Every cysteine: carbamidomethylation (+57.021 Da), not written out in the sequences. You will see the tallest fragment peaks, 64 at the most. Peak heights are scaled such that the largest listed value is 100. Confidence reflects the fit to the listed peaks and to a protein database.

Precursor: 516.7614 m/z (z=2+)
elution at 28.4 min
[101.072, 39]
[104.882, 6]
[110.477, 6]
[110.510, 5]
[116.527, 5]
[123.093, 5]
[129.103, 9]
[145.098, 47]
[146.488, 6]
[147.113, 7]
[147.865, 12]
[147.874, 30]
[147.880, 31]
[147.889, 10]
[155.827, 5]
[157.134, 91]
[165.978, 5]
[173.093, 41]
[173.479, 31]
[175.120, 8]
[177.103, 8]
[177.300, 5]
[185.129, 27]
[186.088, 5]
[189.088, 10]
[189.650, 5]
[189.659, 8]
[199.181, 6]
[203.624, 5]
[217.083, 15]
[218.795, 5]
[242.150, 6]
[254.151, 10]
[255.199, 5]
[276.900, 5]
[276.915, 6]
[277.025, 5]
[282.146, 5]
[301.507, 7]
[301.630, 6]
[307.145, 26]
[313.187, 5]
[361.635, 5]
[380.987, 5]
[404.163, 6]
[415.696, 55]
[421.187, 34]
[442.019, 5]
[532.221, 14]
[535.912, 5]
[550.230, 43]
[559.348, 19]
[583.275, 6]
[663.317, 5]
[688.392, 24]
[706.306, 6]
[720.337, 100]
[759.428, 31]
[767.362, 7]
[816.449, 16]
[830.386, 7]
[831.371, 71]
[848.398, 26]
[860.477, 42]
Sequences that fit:
1. ALQGIENCK - 99%
Modified residues: only the fixed ones | Calculated mass: 1031.5070 Da | Bonds covered: 7 of 8 | Source protein: Pre-heme d1 synthase (DVU_0857, Q72DS2) | Protein's organism: Nitratidesulfovibrio vulgaris | Residues the ladder does not order: A1-L2
Identified fragments:
[101.072, 39] = imm Q
[104.882, 6] = ?
[110.477, 6] = ?
[110.510, 5] = ?
[116.527, 5] = ?
[123.093, 5] = ?
[129.103, 9] = y1-H2O
[145.098, 47] = ?
[146.488, 6] = ?
[147.113, 7] = y1
[147.865, 12] = ?
[147.874, 30] = ?
[147.880, 31] = ?
[147.889, 10] = ?
[155.827, 5] = ?
[157.134, 91] = a2
[165.978, 5] = ?
[173.093, 41] = ?
[173.479, 31] = ?
[175.120, 8] = ?
[177.103, 8] = ?
[177.300, 5] = ?
[185.129, 27] = b2
[186.088, 5] = QG internal
[189.088, 10] = ?
[189.650, 5] = ?
[189.659, 8] = ?
[199.181, 6] = ?
[203.624, 5] = ?
[217.083, 15] = ?
[218.795, 5] = ?
[242.150, 6] = LQ internal
[254.151, 10] = ?
[255.199, 5] = ?
[276.900, 5] = ?
[276.915, 6] = ?
[277.025, 5] = ?
[282.146, 5] = ?
[301.507, 7] = ?
[301.630, 6] = ?
[307.145, 26] = y2
[313.187, 5] = b3
[361.635, 5] = ?
[380.987, 5] = ?
[404.163, 6] = y3-NH3
[415.696, 55] = y7-H2O^2
[421.187, 34] = y3
[442.019, 5] = ?
[532.221, 14] = y4-H2O
[535.912, 5] = ?
[550.230, 43] = y4
[559.348, 19] = ?
[583.275, 6] = ?
[663.317, 5] = y5
[688.392, 24] = ?
[706.306, 6] = ?
[720.337, 100] = y6
[759.428, 31] = ?
[767.362, 7] = ?
[816.449, 16] = ?
[830.386, 7] = y7-H2O
[831.371, 71] = y7-NH3
[848.398, 26] = y7
[860.477, 42] = ?

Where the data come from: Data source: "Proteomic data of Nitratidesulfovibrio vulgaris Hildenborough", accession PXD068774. The sample under study is from Nitratidesulfovibrio vulgaris str. Hildenborough. Conditions of this sample: strain: Hildenborough DSM 644; material: whole cell pellet; treatment: no sulfamethoxazole; dose: 0 µM; medium: hydrogen, acetate, sulfate; time: day 31, late stationary phase; extract: tryptic digest of crude extract. Digestion protease: trypsin. The instrument in this experiment was Orbitrap Fusion; ions were fragmented by HCD.